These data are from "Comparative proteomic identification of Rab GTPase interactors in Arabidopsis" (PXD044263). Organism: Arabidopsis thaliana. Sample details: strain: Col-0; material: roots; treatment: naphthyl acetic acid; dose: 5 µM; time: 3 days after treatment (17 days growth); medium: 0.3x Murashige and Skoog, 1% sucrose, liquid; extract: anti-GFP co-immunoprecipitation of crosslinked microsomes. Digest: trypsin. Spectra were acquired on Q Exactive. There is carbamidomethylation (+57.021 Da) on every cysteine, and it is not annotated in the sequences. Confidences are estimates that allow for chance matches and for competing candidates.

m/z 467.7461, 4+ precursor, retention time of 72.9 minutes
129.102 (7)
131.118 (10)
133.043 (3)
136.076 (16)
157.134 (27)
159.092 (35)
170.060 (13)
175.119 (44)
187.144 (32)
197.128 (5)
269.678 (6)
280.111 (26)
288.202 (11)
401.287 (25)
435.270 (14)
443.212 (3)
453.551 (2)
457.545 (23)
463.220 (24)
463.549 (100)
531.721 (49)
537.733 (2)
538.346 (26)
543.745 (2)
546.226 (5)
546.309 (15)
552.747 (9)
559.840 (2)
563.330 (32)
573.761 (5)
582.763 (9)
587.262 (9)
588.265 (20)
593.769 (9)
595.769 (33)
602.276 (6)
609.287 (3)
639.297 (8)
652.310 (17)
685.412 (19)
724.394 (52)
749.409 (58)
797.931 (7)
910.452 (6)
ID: LCFSQDRYIFHILR
Probability correct: 99%
Theoretical neutral mass: 1866.9563 Da; Share of listed intensity explained: 25%; Backbone bonds with an ion: 7 of 13; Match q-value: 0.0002
Peak assignments:
  133.043 imm(C(cam))
  136.076 imm(Y)
  175.119 y1
  269.678 y4(2+)
  288.202 y2
  401.287 y3
  538.346 y4
  685.412 y5
  724.394 y11(2+)
  797.931 y12(2+)